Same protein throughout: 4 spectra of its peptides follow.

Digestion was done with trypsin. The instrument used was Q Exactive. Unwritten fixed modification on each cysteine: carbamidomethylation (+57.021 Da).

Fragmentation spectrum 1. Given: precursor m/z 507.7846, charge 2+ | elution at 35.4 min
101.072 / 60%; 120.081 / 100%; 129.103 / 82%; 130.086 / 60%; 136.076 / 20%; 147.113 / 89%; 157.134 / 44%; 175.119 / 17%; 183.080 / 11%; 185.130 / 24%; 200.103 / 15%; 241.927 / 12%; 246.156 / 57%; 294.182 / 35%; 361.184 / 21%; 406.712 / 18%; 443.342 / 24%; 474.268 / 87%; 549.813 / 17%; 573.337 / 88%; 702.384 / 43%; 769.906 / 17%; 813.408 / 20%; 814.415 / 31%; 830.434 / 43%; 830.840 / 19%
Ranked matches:
1. LAQEVLDRA, 99%
Peak annotations:
y2 246.156
y3 361.184
y4 474.268
y5 573.337
y6 702.384
y7 830.434
b2 185.130
y7-NH3 813.408
y7-H2O(2+) 406.712
a2 157.134
int(AQ) 200.103
imm(Q) 101.072

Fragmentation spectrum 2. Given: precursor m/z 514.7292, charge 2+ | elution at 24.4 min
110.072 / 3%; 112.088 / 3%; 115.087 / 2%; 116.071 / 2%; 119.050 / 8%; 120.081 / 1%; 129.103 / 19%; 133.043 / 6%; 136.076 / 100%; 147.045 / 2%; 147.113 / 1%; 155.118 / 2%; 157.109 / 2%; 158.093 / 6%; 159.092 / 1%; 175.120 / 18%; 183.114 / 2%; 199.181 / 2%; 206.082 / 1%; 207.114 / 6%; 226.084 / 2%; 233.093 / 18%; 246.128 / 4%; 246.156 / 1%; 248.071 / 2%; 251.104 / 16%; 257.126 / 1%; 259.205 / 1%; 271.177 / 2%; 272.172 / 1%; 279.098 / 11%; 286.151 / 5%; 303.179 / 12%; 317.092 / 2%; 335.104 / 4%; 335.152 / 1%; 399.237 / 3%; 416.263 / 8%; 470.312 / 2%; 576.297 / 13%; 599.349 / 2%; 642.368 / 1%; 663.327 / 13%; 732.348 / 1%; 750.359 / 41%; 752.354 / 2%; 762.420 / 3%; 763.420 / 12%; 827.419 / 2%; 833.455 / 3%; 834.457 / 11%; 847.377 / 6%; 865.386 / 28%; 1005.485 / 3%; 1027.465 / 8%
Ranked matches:
1. YDSSCIGAR, 99%
Peak annotations:
y1 175.120
y2 246.156
y3 303.179
y4 416.263
y5 576.297
y6 663.327
y7 750.359
y8 865.386
b2 279.098
y1-H2O 157.109
y1-NH3 158.093
y3-NH3 286.151
y4-NH3 399.237
y7-H2O 732.348
y8-H2O 847.377
a2 251.104
int(SC) 248.071
int(SSC-H2O) 317.092
int(SSC) 335.104
imm(R-NH3) 112.088
imm(C(cam)) 133.043
imm(Y) 136.076

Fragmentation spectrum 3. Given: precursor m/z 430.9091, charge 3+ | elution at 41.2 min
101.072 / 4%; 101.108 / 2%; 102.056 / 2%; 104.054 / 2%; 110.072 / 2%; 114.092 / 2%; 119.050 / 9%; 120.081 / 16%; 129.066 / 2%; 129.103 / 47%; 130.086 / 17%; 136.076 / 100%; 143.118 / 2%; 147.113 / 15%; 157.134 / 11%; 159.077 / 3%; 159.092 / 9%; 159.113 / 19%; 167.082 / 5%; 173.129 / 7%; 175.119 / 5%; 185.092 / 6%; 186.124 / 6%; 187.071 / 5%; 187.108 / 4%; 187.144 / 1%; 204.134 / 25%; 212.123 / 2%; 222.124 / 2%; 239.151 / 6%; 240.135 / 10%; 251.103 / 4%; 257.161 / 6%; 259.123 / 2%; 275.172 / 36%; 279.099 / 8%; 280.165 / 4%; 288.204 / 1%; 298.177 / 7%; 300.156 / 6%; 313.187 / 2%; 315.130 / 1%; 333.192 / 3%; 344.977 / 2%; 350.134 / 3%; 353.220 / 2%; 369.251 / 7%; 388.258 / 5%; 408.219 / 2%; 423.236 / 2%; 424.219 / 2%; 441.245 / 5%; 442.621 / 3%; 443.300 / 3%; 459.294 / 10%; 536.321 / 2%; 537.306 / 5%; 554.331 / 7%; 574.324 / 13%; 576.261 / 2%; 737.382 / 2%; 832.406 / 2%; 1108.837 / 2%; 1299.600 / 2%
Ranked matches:
1. KQPSIYDAIAGK, 99%
Peak annotations:
y1 147.113
y2 204.134
y3 275.172
y4 388.258
y5 459.294
y6 574.324
y7 737.382
b2 257.161
b4 441.245
b5 554.331
y1-H2O 129.103
y1-NH3 130.086
y2-H2O 186.124
y2-NH3 187.108
b2-H2O 239.151
b2-NH3 240.135
b4-H2O 423.236
b4-NH3 424.219
b4-H2O(2+) 212.123
b5-H2O 536.321
b5-NH3 537.306
a1 101.108
int(AG) 129.066
int(DA-CO) 159.077
int(PS-H2O) 167.082
int(PS) 185.092
int(DA) 187.071
int(YD-CO) 251.103
int(YD) 279.099
int(PSI-H2O) 280.165
int(PSI) 298.177
int(DAI) 300.156
int(AIAG) 313.187
int(YDA) 350.134
imm(Q) 101.072
imm(Y) 136.076

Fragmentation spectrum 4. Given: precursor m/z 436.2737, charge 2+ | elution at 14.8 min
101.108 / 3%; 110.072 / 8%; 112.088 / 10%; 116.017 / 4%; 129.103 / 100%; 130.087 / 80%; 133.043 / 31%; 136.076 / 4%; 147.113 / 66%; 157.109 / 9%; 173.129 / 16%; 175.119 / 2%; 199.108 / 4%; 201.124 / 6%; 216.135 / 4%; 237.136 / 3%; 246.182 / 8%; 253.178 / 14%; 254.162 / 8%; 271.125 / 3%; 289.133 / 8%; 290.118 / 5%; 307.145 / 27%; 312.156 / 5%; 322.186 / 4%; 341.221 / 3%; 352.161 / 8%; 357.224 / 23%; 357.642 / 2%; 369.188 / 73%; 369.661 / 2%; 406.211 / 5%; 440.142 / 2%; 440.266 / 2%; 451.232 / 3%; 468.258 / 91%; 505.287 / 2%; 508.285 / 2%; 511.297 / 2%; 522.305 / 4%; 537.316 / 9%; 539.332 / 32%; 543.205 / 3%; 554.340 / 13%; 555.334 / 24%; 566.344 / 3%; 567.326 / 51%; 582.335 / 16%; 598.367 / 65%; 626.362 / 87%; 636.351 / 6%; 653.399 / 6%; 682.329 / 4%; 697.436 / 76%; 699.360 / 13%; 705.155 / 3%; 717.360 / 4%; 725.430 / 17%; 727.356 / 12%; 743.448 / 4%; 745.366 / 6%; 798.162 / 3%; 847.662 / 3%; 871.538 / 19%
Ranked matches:
1. TVRPTAVK, 98%
Peak annotations:
y1 147.113
y2 246.182
b2 201.124
b3 357.224
b6 626.362
b7 725.430
y1-H2O 129.103
y1-NH3 130.087
b5-H2O 537.316
a2 173.129
a6 598.367
a7 697.436
prec 871.538
imm(K) 101.108
imm(R-NH3) 112.088
Likely co-fragmented peptide: RPDVVCK, charge 2, m/z 437.24; its peaks: b2 254.162, y2 307.145, b3 369.188, y3 406.211, b4 468.258, b5 567.326, y6 717.360, b6 727.356

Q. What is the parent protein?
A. AAA domain-containing protein (HMPREF9195_00252, A0AA87NRS5, Treponema medium).

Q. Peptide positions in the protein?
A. KQPSIYDAIAGK (54-65), TVRPTAVK (71-78), YDSSCIGAR (230-238), LAQEVLDRA (243-251).

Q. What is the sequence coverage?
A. In residues: 38 of 251, or 15%.